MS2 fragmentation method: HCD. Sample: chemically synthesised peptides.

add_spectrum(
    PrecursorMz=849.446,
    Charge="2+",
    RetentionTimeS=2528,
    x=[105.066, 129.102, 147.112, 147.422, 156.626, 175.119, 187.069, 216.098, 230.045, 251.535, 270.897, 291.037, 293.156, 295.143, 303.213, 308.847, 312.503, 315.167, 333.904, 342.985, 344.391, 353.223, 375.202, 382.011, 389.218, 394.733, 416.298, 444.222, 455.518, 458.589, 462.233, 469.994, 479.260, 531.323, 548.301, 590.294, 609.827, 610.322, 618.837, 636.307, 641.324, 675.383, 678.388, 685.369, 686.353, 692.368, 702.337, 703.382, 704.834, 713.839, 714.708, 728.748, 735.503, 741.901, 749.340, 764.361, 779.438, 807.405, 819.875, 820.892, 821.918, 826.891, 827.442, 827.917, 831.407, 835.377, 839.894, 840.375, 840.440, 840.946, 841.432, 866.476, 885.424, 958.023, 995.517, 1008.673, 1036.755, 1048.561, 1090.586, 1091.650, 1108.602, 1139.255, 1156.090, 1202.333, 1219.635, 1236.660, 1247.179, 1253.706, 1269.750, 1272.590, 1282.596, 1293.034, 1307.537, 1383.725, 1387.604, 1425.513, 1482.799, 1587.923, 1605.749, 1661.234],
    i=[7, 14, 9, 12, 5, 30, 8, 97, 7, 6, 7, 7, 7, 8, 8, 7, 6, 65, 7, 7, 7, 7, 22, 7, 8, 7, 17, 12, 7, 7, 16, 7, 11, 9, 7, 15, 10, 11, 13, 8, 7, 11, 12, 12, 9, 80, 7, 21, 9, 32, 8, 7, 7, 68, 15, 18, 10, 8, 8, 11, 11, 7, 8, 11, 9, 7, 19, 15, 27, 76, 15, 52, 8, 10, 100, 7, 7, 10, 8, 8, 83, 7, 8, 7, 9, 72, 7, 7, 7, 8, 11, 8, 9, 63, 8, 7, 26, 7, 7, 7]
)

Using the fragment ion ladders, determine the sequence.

With m/z 849.446 and charge 2+, the precursor has a neutral mass of 1696.877 Da.

Reading the y ions from the C-terminus, with water plus a proton (19.018) as the start:
y1 175.119: +156.101 = R
y2 303.213: +128.094 = K
y3 416.298: +113.085 = L/I
y4 531.323: +115.025 = D
y5 678.388: +147.065 = F
y6 779.438: +101.050 = T
y7 866.476: +87.038 = S
y8 995.517: +129.041 = E
y9 1108.602: +113.085 = L/I
y10 1236.660: +128.058 = Q
y11 1383.725: +147.065 = F
y12 1482.799: +99.074 = V
Remainder from the last y ion to MH+: 215.09 = a gap that could be N + T, or Q + S

Start at 1.007 (a proton) and follow the b series from the N-terminus:
b2 216.098: +215.091 = a gap that could be N + T, or Q + S
b3 315.167: +99.069 = V
b4 462.233: +147.066 = F
b5 590.294: +128.061 = Q
b6 703.382: +113.088 = L/I
b ion 1282.596: +579.214 = residues left unassigned
Taking water and the last b ion from MH+ leaves 397.28 = residues left unassigned

The steps fix <215.091>VFQLESTFDLKR, where a mass stands for residues that they leave open. L is written for L/I.

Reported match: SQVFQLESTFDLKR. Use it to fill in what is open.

The gap of 215.091 is SQ, calculated 215.091.
The peptide's calculated mass is 1696.878 Da.

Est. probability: 99%
Fragment ions: 175.119 [y1] | 303.213 [y2] | 416.298 [y3] | 531.323 [y4] | 678.388 [y5] | 779.438 [y6] | 866.476 [y7] | 995.517 [y8] | 1108.602 [y9] | 1236.660 [y10] | 618.837 [y10^2] | 1383.725 [y11] | 692.368 [y11^2] | 1482.799 [y12] | 741.901 [y12^2] | 216.098 [b2] | 315.167 [b3] | 462.233 [b4] | 590.294 [b5] | 703.382 [b6] | 1282.596 [b11] | 1090.586 [y9-H2O] | 1219.635 [y10-NH3] | 609.827 [y10-H2O^2] | 610.322 [y10-NH3^2] | 444.222 [b4-H2O] | 685.369 [b6-H2O] | 686.353 [b6-NH3] | 675.383 [a6] | 840.440 [prec-H2O^2] | 375.202 [int. QVF] | 389.218 [int. FQL]